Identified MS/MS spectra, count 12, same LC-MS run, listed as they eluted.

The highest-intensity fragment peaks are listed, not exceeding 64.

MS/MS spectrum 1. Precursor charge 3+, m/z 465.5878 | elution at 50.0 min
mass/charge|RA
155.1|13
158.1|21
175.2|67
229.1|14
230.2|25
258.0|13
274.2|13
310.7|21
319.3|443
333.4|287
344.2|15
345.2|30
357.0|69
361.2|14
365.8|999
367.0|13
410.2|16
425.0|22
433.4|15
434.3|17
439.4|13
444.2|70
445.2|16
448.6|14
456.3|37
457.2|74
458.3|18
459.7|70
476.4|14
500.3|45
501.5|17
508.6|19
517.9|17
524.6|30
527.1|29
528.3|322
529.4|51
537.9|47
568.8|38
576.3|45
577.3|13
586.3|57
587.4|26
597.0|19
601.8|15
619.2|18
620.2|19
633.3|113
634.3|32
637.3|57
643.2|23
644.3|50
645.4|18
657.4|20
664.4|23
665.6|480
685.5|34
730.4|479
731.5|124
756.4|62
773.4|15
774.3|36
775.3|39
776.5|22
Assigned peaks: y1-17 = 158.1, y1 = 175.2, b4^2 = 333.4, y6^2 = 365.8, y3-18 = 444.2, y3-18 isotope = 445.2, a3 = 500.3, b3 = 528.3, b3 isotope = 529.4, y4 = 576.3, y4 isotope = 577.3, y5 = 633.3, y5 isotope = 634.3, b4 = 665.6, y6 = 730.4, y6 isotope = 731.5
Match: [TMT6plex]-INAHPGNTWR, probability 99%
Elemental formula: C59[13C]4H96N19[15N]O16
Explained intensity: 64%
Source protein: Gut-specific cysteine proteinase (PAPYR_6315, A0ABQ8UFJ1)
Protein positions: 27-36

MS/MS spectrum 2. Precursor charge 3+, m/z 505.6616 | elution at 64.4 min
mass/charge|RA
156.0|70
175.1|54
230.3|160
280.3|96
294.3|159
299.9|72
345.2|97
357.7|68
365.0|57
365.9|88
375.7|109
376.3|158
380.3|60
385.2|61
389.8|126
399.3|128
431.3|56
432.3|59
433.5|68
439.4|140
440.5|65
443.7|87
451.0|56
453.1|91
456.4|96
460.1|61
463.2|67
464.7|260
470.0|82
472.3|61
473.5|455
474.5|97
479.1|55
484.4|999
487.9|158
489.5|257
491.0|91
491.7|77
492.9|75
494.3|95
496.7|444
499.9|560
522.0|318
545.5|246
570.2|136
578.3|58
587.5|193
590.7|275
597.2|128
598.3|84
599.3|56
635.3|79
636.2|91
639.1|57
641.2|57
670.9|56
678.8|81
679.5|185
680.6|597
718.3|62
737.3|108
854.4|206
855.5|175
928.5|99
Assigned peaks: b1^2 or y3^2 = 294.3, y1 = 376.3, y6^2 or b4^2 = 464.7, y2 = 473.5, y2 isotope = 474.5, prec-18^3 = 499.9, b5^2 = 522.0, y3 or b1 = 587.5, y4 = 718.3, y6 or b4 = 928.5
Match: [TMT6plex]-K[TMT6plex]PLMNPK[TMT6plex], probability 95%
Elemental formula: C61[13C]12H126N13[15N]3O15S
Explained intensity: 25%
Source protein: Membrane protein YdfJ (PAPYR_6054, A0ABQ8UNB8)
Protein positions: 1384-1390

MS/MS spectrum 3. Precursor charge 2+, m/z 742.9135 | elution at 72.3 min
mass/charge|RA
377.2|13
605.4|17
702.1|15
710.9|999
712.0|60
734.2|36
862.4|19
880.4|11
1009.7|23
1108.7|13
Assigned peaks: b1 = 377.2, b6 = 880.4, y7 = 1009.7
Match: [TMT6plex]-M[Oxidation]VFGAETQK[TMT6plex], probability 90%
Elemental formula: C60[13C]8H111N13[15N]2O19S
Explained intensity: 4%
Source protein: Ubiquitin-activating enzyme E1 1 (PAPYR_214, A0ABQ8UWM5)
Protein positions: 471-479

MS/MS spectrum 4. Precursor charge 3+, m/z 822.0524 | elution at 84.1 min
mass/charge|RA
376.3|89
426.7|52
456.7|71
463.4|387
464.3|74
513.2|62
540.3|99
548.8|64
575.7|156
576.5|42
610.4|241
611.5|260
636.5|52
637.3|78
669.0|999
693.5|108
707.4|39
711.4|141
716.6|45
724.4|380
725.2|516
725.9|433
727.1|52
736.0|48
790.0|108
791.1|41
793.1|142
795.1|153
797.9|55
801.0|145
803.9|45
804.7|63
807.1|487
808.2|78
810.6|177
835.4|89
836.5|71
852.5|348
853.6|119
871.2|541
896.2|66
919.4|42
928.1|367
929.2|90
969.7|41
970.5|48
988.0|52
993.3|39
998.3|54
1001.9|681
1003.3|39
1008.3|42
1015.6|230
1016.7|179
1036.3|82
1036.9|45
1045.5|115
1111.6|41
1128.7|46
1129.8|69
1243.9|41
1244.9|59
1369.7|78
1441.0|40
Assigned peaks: y1 = 376.3, y2 = 463.4, y2 isotope = 464.3, b6^2 = 540.3, b7^2 = 575.7, y3 = 610.4, b8^2 = 611.5, b9^2 = 669.0, y10^2 = 693.5, y4-17 = 707.4, y4 = 724.4, b10^2 = 725.2, b11-18^2 = 797.9, b11^2 = 807.1, y5-17 = 835.4, y5 = 852.5, y5 isotope = 853.6, b12^2 = 871.2, y13^2 = 896.2, b13^2 = 928.1, b14^2 = 1001.9, y6 = 1015.6, y6 isotope = 1016.7, y7-17 = 1111.6, y7 = 1128.7
Match: [TMT6plex]-M[Oxidation]HC[Carbamidomethyl]M[Oxidation]EEAADLYQNFSK[TMT6plex], probability 99%
Elemental formula: C99[13C]8H164N24[15N]2O34S3
Explained intensity: 68%
Source protein: Glutamine synthetase (PAPYR_6825, A0ABQ8UJ02)
Protein positions: 40-55

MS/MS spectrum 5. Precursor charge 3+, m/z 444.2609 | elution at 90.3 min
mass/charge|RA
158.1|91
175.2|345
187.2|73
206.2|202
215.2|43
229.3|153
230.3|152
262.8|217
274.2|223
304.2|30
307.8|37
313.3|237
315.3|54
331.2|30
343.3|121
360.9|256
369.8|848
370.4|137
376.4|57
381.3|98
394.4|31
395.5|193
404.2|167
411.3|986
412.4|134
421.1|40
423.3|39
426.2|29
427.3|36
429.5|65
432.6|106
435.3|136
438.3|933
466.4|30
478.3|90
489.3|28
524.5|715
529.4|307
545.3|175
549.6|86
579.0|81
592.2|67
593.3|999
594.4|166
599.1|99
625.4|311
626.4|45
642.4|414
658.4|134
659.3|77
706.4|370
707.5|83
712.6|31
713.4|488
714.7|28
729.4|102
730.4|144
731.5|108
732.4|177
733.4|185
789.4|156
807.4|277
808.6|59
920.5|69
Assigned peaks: y1-17 = 158.1, y1 = 175.2, y3^2 = 206.2, y4^2 = 262.8, y2 = 274.2, y5-18^2 = 304.2, y5^2 = 313.3, b1 = 331.2, y6-18^2 = 360.9, y6^2 = 369.8, b5-18^2 = 395.5, b5^2 = 404.2, y3 = 411.3, y3 isotope = 412.4, y7^2 = 427.3, prec-18^3 = 438.3, b2 = 478.3, y4 = 524.5, b7^2 = 529.4, b8^2 = 579.0, b3 = 593.3, b3 isotope = 594.4, y5 = 625.4, y5 isotope = 626.4, b4 = 706.4, b4 isotope = 707.5, b5 = 807.4, b5 isotope = 808.6, b6 = 920.5
Match: [TMT6plex]-TFDLTIHVR, probability 99%
Elemental formula: C58[13C]4H100N15[15N]O16
Explained intensity: 69%
Source protein: FACT complex subunit SSRP1 (PAPYR_2412, A0ABQ8UTF3)
Protein positions: 501-509

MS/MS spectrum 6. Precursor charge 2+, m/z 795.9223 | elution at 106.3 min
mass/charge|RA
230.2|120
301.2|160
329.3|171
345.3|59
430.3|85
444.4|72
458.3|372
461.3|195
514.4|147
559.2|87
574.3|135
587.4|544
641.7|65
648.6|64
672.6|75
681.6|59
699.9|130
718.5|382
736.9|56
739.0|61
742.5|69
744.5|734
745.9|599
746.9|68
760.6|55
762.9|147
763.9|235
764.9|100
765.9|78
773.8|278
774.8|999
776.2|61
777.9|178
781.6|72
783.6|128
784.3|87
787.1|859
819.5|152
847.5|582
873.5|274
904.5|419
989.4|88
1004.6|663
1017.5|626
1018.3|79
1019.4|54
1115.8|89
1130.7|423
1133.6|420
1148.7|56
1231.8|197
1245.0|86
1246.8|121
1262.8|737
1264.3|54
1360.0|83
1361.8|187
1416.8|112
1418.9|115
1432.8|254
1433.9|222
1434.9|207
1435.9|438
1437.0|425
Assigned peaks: a1 = 301.2, b1 = 329.3, a2 = 430.3, y4-17 = 444.4, b2 = 458.3, y4 = 461.3, y5 = 574.3, b3 = 587.4, b4 = 718.5, y7 = 744.5, prec-18^2 = 787.1, a5 = 819.5, b5 = 847.5, y8 = 873.5, b6 = 904.5, y9 = 1004.6, b7 = 1017.5, b8 = 1130.7, y10 = 1133.6, b9 = 1231.8, y11 = 1262.8, b11 = 1416.8
Match: [TMT6plex]-VEEMEGIITQGR, probability 99%
Elemental formula: C64[13C]4H116N17[15N]O23S
Explained intensity: 56%
Source protein: Trafficking protein particle complex subunit 13 (PAPYR_2896, A0ABQ8UNB9)
Protein positions: 469-480

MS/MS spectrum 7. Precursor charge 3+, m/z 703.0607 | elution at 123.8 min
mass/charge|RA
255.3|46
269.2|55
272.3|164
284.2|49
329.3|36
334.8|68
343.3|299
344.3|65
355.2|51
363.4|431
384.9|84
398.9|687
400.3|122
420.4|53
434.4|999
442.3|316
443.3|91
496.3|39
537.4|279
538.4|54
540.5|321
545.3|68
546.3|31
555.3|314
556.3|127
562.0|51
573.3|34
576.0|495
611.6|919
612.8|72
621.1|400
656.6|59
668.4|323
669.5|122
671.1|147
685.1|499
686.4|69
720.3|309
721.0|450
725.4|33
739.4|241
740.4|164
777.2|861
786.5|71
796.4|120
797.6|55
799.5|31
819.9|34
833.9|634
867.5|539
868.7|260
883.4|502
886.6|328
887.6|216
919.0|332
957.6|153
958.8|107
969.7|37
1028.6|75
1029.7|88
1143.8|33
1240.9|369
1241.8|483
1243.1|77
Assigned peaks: y2 = 272.3, b1 = 329.3, y3 = 343.3, b5^2 = 363.4, b6^2 = 398.9, b2 = 400.3, b7^2 = 434.4, y4 = 442.3, y4 isotope = 443.3, b3 = 537.4, b9^2 = 540.5, y5 = 555.3, y5 isotope = 556.3, b10^2 = 576.0, b11^2 = 611.6, y12^2 = 621.1, y13^2 = 656.6, y6 or b4 = 668.4, b12^2 = 685.1, y15^2 or b13^2 = 720.3, b5 = 725.4, y7 = 739.4, b14^2 = 777.2, b6 = 796.4, b15^2 = 833.9, b7 = 867.5, b16^2 = 883.4, y8 = 886.6, y8 isotope = 887.6, b17^2 = 919.0, y9 = 957.6, y10 = 1028.6, y11 = 1143.8, y12 = 1240.9
Match: [TMT6plex]-VAHMGAAPDAAFALLVAPR, probability 99%
Elemental formula: C93[13C]4H156N25[15N]O24S
Explained intensity: 79%
Source protein: Aminoacyl-histidine dipeptidase (PAPYR_5756, A0ABQ8UM35)
Protein positions: 348-366

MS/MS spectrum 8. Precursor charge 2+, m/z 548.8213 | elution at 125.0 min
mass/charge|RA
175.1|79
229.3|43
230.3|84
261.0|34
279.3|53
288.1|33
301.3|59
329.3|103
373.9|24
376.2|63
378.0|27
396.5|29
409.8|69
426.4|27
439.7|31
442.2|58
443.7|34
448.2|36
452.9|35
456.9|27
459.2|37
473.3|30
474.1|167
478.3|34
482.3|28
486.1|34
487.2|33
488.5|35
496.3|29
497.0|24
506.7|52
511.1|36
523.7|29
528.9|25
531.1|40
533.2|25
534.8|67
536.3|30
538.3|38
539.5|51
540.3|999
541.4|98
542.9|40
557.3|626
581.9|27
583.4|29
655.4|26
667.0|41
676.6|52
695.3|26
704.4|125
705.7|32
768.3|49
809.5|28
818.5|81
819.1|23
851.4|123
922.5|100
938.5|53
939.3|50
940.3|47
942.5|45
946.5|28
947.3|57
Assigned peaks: y1 = 175.1, b1 = 329.3, b2 = 442.2, y4 = 540.3, y4 isotope = 541.4, b3 = 557.3, y5 = 655.4, b4 = 704.4, y6 = 768.3, b5 = 851.4, b6 = 922.5
Match: [TMT6plex]-VLDFFAR, probability 99%
Elemental formula: C50[13C]4H82N11[15N]O12
Explained intensity: 52%
Source protein: Multidrug resistance-associated protein (PAPYR_285, A0ABQ8V079)
Protein positions: 289-295

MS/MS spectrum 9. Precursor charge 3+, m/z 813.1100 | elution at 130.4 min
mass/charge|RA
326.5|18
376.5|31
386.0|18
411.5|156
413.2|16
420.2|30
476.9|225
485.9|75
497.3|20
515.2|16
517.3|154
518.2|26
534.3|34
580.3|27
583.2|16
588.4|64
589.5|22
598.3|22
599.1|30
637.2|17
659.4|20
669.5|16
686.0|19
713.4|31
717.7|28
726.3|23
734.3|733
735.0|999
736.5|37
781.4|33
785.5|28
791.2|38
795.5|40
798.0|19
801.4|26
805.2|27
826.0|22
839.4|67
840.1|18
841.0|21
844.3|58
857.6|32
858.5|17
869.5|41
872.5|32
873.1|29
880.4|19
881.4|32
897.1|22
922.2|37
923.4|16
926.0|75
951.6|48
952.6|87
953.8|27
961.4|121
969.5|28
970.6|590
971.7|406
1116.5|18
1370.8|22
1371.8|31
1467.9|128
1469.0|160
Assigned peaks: y4 = 420.2, b8-18^2 = 476.9, y5 = 517.3, y5 isotope = 518.2, y6 = 588.4, y6 isotope = 589.5, b4 = 598.3, y7 = 659.4, b5 = 669.5, y14^2 = 734.3, y15^2 = 791.2, b7 = 857.6, b7 isotope = 858.5, y9 = 869.5, b17^2 = 961.4, b8 = 970.6, b8 isotope = 971.7, y13 = 1370.8, y14 = 1467.9
Match: [TMT6plex]-APVTATSLPPPFC[Carbamidomethyl]PLAAPGTSR, probability 99%
Elemental formula: C107[13C]4H178N27[15N]O31S
Explained intensity: 51%
Source protein: tRNA (adenine(58)-N(1))-methyltransferase (PAPYR_13462, A0ABQ8U6I9)
Protein positions: 179-200

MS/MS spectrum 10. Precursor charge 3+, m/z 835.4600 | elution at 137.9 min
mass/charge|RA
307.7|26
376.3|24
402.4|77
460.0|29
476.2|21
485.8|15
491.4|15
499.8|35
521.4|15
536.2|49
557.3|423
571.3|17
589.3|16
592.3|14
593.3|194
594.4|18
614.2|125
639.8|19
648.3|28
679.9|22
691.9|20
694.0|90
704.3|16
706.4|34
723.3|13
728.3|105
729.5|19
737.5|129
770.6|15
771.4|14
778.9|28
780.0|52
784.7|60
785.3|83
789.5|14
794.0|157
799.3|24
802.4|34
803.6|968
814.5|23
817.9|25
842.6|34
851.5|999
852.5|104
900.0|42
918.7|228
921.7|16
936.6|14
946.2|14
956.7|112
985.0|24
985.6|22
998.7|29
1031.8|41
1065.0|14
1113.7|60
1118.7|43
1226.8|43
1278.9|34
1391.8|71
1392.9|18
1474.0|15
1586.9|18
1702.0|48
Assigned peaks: y1 = 376.3, y5^2 = 402.4, y6^2 = 460.0, y2 = 536.2, b8^2 = 557.3, y3 = 593.3, y3 isotope = 594.4, b9^2 = 614.2, b10^2 = 694.0, y4 = 706.4, b11-18^2 = 728.3, b11^2 = 737.5, b12-18^2 = 785.3, b12^2 = 794.0, y5 = 803.6, b13-18^2 = 842.6, b13^2 = 851.5, b14^2 = 900.0, y6 = 918.7, b15^2 = 956.7, b16^2 = 985.0, b7 = 998.7, y7 = 1031.8, b8 = 1113.7, y8 = 1118.7, b9 = 1226.8, y9 = 1278.9, y10 = 1391.8, y10 isotope = 1392.9, b11 = 1474.0, b12 = 1586.9, b13 = 1702.0
Match: [TMT6plex]-RLDLTGIDIC[Carbamidomethyl]SIDPLGC[Carbamidomethyl]K[TMT6plex], probability 99%
Elemental formula: C102[13C]8H188N26[15N]2O33S2
Explained intensity: 85%
Source protein: Exosome complex exonuclease RRP44 (PAPYR_4419, A0ABQ8ULG3)
Protein positions: 567-584

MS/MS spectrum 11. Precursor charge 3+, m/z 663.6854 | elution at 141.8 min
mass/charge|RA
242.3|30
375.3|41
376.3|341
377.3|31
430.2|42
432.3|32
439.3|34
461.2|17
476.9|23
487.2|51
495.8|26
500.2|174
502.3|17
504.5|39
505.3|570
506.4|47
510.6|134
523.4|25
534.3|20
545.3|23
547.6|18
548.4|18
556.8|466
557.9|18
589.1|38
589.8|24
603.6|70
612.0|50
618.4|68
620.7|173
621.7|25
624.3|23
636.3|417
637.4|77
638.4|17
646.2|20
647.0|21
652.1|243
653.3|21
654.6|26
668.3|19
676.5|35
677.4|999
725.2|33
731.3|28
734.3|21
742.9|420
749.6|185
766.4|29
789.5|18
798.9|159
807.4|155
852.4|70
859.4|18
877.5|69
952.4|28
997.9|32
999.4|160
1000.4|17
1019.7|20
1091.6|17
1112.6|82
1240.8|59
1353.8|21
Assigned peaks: y4^2 = 375.3, y1 = 376.3, y1 isotope = 377.3, y5^2 = 439.3, y6^2 = 495.8, b6^2 = 500.2, y2 = 505.3, y2 isotope = 506.4, b7^2 = 556.8, b8-18^2 = 612.0, y3-18 = 618.4, b8^2 = 620.7, y3 = 636.3, b10^2 = 742.9, y4 = 749.6, b11-18^2 or b11-17^2 = 798.9, b11^2 = 807.4, b5 = 852.4, y5 = 877.5, b6 = 999.4, b6 isotope = 1000.4, b7 = 1112.6, b9 = 1353.8
Match: [TMT6plex]-DYETNFLQLMEK[TMT6plex], probability 99%
Elemental formula: C84[13C]8H143N17[15N]2O27S
Explained intensity: 60%
Source protein: 18S rRNA biogenesis protein (PAPYR_6717, A0ABQ8UEM5)
Protein positions: 40-51

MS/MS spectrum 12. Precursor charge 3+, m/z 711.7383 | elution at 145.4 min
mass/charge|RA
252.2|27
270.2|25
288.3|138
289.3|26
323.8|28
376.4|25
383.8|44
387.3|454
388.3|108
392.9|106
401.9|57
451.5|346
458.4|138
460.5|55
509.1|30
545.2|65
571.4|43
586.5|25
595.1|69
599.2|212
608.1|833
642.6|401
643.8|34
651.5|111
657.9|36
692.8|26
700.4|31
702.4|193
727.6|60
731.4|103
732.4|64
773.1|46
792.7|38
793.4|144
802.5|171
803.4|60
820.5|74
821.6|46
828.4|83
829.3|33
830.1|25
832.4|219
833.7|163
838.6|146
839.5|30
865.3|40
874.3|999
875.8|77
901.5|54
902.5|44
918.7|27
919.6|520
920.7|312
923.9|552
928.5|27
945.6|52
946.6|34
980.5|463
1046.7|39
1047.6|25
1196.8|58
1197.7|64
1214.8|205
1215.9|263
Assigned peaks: y2 = 288.3, y3 = 387.3, y3 isotope = 388.3, y4 = 458.4, y5 = 571.4, b10^2 = 595.1, y11-18^2 or y11-17^2 = 599.2, y11^2 = 608.1, b11-18^2 = 642.6, b11^2 = 651.5, b12^2 = 702.4, y6 = 731.4, y6 isotope = 732.4, b6-18 = 802.5, b6-18 isotope = 803.4, b6 = 820.5, b6 isotope = 821.6, y7 = 832.4, b14^2 = 838.6, b15^2 = 874.3, b7-18 = 901.5, b7 = 919.6, b7 isotope = 920.7, b16^2 = 923.9, y8 = 945.6, y8 isotope = 946.6, y9 = 1046.7, y9 isotope = 1047.6, y11-18 = 1196.8, y11 = 1214.8
Match: [TMT6plex]-LAMTSSVPATLTC[Carbamidomethyl]LAVIR, probability 99%
Elemental formula: C90[13C]4H166N23[15N]O27S2
Explained intensity: 71%
Source protein: Nucleolar complex protein 4 (PAPYR_1605, A0ABQ8URZ4)
Protein positions: 334-351

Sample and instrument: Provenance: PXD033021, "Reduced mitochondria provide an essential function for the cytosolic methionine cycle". Derived from Paratrimastix pyriformis. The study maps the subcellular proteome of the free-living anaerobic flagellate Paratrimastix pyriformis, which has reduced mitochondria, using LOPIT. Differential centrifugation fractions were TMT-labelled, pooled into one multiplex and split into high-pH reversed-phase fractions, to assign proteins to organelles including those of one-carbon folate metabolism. The sample: material: cells; tmt channels: differential centrifugation subcellular fractions (LOPIT). Digested with trypsin. Mass spectrometer: Orbitrap Fusion. Fragmentation method: CID. Fragment m/z values are accurate only to about 0.5.